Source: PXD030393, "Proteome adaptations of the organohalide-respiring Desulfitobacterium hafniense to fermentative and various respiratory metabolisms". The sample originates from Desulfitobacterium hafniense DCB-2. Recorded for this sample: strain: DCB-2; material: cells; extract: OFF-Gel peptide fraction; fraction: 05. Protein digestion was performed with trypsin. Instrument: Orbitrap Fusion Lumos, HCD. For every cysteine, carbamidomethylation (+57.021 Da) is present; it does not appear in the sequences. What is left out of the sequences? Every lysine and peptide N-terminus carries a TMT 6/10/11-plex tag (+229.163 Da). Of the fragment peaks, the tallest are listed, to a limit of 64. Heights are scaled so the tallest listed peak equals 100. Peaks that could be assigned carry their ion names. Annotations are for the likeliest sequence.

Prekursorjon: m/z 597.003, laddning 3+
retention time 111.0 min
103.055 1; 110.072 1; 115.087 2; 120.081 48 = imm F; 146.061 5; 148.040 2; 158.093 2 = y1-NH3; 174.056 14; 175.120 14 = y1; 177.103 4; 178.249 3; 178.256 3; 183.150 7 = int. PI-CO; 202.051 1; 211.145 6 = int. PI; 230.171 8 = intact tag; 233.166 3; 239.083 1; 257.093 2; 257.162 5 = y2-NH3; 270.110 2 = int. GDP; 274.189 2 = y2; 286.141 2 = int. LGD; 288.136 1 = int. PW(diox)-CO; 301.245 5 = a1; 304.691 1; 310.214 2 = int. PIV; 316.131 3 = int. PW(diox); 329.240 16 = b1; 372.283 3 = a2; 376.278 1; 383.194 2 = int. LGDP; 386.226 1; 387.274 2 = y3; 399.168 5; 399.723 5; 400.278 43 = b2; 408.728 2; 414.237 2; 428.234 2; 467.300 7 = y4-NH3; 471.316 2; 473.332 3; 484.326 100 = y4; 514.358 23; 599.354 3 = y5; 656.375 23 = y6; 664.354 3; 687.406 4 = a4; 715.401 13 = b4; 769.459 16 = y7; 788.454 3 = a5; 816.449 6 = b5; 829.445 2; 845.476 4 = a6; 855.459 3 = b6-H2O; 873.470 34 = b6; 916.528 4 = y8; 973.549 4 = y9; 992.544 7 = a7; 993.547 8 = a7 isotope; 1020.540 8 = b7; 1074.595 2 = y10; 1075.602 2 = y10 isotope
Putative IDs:
1. VAPW(diox)TGFLGDPIVR (prob. 0.90)
Mods: dioxidation on W4
Formula: C81[13C]4H130N19[15N]O22
Monoisotopic mass: 1787.9773 Da
From protein: CO-methylating acetyl-CoA synthase (Dhaf_2797, B8FXA2)
Organism: Desulfitobacterium hafniense
Neutral mass: 1787.987 Da